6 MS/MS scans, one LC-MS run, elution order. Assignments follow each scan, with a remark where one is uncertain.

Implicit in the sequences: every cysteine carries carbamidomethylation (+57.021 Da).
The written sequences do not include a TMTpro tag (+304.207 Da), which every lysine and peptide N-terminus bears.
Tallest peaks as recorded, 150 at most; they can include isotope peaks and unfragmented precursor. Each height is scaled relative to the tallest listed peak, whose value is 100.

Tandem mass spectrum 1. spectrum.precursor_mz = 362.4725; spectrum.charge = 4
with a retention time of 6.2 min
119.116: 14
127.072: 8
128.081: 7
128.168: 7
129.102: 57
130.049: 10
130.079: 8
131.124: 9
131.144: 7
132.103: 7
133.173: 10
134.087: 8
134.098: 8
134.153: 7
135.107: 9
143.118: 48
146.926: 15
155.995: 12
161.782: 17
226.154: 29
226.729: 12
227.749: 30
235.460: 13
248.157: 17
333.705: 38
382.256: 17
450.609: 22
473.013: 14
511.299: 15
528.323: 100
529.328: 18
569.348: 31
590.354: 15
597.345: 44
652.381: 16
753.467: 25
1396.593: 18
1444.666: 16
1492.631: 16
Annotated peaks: none
Candidate: no peptide assigned

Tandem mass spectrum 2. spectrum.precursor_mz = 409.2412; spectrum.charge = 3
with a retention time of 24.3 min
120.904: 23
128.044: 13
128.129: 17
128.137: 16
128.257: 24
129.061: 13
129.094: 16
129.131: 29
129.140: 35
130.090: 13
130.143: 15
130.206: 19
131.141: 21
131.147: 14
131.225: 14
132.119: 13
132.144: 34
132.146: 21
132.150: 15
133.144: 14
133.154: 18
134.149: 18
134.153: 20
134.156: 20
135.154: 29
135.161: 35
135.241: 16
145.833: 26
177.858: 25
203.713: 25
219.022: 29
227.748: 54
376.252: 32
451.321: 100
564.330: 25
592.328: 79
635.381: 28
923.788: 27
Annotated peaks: none
Candidate: unassigned

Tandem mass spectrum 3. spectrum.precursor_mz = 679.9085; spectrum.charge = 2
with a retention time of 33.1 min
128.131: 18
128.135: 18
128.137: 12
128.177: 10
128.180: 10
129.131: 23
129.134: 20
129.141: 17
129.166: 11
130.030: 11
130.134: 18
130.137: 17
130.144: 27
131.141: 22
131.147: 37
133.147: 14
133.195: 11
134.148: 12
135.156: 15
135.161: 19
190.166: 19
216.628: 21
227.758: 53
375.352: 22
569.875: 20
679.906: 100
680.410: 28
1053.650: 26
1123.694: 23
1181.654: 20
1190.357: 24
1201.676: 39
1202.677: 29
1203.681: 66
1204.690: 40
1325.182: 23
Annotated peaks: none
Candidate: unassigned

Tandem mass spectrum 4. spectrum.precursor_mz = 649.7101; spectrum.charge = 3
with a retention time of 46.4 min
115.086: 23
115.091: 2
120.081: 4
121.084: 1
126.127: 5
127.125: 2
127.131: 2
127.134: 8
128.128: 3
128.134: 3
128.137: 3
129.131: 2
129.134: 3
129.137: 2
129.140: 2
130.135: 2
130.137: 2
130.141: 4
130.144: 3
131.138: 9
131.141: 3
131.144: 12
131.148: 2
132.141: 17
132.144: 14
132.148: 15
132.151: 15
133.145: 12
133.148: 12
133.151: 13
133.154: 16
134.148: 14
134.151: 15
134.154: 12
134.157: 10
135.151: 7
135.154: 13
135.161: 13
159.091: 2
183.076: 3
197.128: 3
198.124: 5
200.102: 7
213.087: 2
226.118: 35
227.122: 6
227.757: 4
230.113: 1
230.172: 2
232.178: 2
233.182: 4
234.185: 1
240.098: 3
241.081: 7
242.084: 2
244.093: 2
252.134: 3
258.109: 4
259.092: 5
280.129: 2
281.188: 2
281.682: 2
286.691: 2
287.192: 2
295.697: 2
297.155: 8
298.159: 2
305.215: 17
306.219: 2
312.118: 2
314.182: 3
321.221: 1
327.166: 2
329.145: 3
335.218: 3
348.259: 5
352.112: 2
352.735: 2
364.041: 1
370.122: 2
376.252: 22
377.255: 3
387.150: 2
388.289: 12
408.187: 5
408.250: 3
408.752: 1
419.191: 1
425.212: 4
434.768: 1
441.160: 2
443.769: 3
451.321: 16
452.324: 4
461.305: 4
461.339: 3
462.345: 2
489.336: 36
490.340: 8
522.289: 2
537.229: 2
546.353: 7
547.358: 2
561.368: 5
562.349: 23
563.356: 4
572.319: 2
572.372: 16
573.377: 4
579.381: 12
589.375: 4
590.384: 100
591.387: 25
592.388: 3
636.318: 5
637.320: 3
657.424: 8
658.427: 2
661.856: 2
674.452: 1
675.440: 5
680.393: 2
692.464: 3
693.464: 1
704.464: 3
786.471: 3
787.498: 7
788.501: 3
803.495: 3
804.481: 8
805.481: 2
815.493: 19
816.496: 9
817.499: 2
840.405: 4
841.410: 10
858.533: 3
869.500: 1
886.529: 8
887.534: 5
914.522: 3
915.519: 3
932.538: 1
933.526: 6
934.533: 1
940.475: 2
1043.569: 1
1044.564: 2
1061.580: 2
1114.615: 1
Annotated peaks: none
Candidate: none found

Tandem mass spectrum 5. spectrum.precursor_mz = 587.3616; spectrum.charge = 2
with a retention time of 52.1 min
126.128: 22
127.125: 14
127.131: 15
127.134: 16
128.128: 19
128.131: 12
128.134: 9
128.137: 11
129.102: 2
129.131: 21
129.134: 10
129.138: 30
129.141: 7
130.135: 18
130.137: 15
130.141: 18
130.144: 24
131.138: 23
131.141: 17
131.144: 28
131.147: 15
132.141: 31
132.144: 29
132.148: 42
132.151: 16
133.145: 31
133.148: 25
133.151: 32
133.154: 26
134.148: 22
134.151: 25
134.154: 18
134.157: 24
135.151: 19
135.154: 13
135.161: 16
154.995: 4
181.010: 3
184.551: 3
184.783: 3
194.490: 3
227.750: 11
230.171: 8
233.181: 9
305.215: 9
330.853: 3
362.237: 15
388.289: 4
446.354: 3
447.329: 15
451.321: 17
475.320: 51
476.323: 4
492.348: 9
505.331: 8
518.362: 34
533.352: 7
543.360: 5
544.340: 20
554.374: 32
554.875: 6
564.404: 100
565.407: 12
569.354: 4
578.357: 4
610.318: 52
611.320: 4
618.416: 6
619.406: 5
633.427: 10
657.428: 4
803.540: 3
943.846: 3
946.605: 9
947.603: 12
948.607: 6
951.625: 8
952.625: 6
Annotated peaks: none
Candidate: unidentified

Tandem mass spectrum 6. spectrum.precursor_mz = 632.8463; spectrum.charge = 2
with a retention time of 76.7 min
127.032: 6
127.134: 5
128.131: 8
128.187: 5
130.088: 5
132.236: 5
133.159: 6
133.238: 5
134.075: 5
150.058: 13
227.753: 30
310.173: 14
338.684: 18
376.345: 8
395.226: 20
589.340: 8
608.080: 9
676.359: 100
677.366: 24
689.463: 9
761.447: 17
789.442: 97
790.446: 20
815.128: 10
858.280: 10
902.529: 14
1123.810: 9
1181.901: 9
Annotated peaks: none
Candidate: unidentified

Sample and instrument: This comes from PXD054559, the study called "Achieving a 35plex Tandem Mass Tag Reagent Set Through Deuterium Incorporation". The sample originates from Homo sapiens. Conditions of this sample: material: cells. Digestion enzyme: trypsin. Fragmentation mode: HCD.